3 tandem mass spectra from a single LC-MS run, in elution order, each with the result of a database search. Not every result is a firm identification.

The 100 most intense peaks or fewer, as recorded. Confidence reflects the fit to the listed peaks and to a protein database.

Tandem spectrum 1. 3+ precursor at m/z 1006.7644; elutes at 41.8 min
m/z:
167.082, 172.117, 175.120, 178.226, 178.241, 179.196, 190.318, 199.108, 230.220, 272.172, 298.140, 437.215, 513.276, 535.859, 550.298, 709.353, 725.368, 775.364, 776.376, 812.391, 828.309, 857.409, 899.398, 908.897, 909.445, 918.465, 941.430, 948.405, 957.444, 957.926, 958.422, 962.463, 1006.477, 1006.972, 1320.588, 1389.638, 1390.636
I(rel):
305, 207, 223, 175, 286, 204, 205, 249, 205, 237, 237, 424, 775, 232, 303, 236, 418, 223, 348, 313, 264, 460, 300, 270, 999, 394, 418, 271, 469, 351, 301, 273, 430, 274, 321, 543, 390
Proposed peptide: TPSKDQEAPS[Phospho]PEALPS[Phospho]PGQESPDGPSPR (prob. 90%)
Backbone bonds with an ion: 8 of 27
Neutral mass: 3017.271 Da
Assignments:
ion	m/z
y1	175.12
y2	272.17
y5	513.28
y7	725.37
y8	812.39
y9	941.43
b2	199.11
b8	857.41
y14-98	1389.64
b13-98	1320.59
EAP internal	298.14
y14-98 13C	1390.64

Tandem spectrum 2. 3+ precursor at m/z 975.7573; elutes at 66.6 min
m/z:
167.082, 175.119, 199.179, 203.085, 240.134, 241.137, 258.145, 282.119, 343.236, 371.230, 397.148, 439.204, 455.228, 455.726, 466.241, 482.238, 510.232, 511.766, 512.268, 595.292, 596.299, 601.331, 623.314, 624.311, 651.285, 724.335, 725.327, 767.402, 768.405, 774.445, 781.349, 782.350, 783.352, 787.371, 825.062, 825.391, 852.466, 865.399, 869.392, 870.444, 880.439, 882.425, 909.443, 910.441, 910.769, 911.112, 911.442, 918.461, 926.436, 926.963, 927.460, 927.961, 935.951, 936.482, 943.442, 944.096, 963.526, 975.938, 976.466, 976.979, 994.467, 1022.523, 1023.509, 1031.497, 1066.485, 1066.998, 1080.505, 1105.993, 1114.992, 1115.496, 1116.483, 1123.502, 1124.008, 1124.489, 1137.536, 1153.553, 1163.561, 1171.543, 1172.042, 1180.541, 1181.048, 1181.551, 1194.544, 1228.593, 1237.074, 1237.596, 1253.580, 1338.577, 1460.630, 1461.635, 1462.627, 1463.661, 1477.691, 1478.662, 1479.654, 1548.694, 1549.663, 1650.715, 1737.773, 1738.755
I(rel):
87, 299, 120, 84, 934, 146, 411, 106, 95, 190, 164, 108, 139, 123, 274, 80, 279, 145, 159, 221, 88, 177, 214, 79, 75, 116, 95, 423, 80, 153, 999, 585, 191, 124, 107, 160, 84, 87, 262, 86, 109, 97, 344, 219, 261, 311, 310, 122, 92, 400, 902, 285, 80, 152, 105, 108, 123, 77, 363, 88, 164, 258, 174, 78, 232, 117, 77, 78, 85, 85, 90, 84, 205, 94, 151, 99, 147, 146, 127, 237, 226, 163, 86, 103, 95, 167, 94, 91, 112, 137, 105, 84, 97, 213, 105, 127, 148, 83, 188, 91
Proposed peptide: GSIILDSGHLSTAS[Phospho]S[Phospho]SDDLKGEEGSFR (prob. 10%); else GSIILDSGHLS[Phospho]TAS[Phospho]SSDDLKGEEGSFR (prob. 10%); else GSIILDSGHLS[Phospho]TASS[Phospho]SDDLKGEEGSFR (prob. 10%); else GSIILDSGHLSTASS[Phospho]S[Phospho]DDLKGEEGSFR (prob. 10%)
Positional isomers that this scan does not fully resolve.
Neutral mass: 2924.250 Da
Assignments (top candidate):
ion	m/z
y1	175.12
y4	466.24
y5	595.29
y6	724.34
y7	781.35
y8	909.44
y8(2+)	455.23
y9	1022.52
y9(2+)	511.77
y10	1137.54
b3	258.15
b4	371.23
b9	880.44
y21-98(2+)	1114.99
b3-18	240.13
a4	343.24
SGH internal	282.12
DSGH internal	397.15
b3-18 13C	241.14
y8(2+) 13C	455.73
y9(2+) 13C	512.27
y5 13C	596.30
y7 13C	782.35
y7 13C2	783.35
y8 13C	910.44
y21-98(2+) 13C	1115.50

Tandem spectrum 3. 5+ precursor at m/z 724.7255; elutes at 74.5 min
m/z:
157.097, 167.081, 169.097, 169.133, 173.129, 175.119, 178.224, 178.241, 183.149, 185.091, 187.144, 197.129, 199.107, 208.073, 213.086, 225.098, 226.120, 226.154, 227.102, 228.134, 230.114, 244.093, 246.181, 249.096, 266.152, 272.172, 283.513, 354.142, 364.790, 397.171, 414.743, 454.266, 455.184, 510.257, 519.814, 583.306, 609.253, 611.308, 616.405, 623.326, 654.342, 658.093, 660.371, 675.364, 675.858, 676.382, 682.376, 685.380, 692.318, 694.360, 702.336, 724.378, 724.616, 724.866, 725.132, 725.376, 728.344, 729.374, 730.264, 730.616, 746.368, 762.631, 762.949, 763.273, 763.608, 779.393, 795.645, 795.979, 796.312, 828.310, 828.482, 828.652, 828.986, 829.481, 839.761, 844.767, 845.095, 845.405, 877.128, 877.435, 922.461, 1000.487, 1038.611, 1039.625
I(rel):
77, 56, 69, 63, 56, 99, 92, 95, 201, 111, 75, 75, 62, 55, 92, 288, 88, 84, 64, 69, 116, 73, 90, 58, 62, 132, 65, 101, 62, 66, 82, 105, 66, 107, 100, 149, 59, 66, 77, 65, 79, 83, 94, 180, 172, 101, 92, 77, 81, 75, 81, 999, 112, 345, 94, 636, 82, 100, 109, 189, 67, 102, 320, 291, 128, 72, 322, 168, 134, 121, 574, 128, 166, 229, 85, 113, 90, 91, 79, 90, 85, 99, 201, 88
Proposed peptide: SHETDGGS[Phospho]AHGDEEDDGPHFEPVVPLPDKIEVK (prob. 75%); else SHET[Phospho]DGGSAHGDEEDDGPHFEPVVPLPDKIEVK (prob. 15%)
Positional isomers that this scan does not fully resolve.
Neutral mass: 3618.591 Da
Assignments (top candidate):
ion	m/z
y2	246.18
y5	616.41
y7	828.48
y7(2+)	414.74
y9	1038.61
y9(2+)	519.81
b2	225.10
b3	354.14
b4	455.18
b23(3+)	828.31
LPDK internal	454.27
PDKIE internal	583.31
PDKIEV internal	682.38
b23(3+) 13C	828.65
b23(3+) 13C2	828.99
y7 13C	829.48

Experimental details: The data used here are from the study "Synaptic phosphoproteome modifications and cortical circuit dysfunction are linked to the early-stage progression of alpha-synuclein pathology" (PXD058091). Taxonomy: Mus musculus. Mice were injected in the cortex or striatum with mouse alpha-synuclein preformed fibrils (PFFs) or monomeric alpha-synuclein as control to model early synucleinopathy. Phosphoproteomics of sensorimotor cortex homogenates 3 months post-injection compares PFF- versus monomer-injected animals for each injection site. Recorded for this sample: strain: C57; material: sensorimotor cortex homogenate; treatment: monomeric alpha-synuclein (control); time: 3 months post-injection; extract: phosphopeptide enrichment (PolyMAC). The protein sample was treated with trypsin for digestion. Tandem mass spectra were obtained on Orbitrap Fusion Lumos by means of HCD fragmentation.